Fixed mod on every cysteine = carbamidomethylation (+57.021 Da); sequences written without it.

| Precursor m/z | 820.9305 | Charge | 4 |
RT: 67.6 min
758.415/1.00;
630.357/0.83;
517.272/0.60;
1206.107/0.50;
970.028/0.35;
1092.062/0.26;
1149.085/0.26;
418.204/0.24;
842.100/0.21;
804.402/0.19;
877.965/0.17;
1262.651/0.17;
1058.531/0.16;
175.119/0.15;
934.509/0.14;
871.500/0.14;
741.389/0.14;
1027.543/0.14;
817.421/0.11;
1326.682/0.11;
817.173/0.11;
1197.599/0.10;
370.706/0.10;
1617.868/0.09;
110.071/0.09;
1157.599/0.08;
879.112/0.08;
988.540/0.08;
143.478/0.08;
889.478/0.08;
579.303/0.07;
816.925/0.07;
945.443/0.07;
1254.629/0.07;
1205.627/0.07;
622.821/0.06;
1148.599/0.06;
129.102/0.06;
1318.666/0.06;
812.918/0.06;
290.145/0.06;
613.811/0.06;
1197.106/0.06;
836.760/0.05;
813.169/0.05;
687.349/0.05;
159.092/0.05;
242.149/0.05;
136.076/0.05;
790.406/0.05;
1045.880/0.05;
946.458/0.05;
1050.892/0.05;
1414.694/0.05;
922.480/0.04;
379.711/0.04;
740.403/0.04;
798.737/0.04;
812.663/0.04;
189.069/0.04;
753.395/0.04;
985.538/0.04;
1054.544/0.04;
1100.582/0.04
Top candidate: MGETVRPSSIVSFLLHIANENNLQIVQDR - near certain
Matched intensity: 61%
Backbone bonds with an ion: 18 of 28
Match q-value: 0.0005
From protein: Condensin complex subunit dpy-26 (dpy-26, G5EGE9)
Position in protein: 1143-1171
Organism: Caenorhabditis elegans
Measured neutral mass: 3279.693 Da
Fragment assignments: 758.415 -> y6; 630.357 -> y5; 517.272 -> y4; 970.028 -> b18++; 418.204 -> y3; 877.965 -> b16++; 1058.531 -> b10; 175.119 -> y1; 934.509 -> b17++; 871.500 -> y7; 741.389 -> y6-NH3; 1197.599 -> b22-NH3++ M+1; 370.706 -> y6-H2O++; 1617.868 -> b15; 110.071 -> H immonium; 1157.599 -> b11; 988.540 -> y26+++; 579.303 -> b11++; 945.443 -> b9; 622.821 -> b12++; 1148.599 -> b21++; 290.145 -> y2; 613.811 -> b12-H2O++; 1197.106 -> b22-NH3++; 687.349 -> b13-H2O++; 242.149 -> int LQ; 379.711 -> y6++; 740.403 -> y6-H2O; 189.069 -> b2; 985.538 -> y8

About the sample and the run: The sample was obtained from Caenorhabditis elegans. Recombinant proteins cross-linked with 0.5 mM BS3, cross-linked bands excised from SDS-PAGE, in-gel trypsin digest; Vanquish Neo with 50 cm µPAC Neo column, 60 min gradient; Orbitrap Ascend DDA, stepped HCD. Experimental condition: treatment: BS3 cross-linking; dose: 0.5 mM BS3; extract: in-gel trypsin digest of cross-linked bands. The protease here was trypsin. Source instrument: Orbitrap Ascend.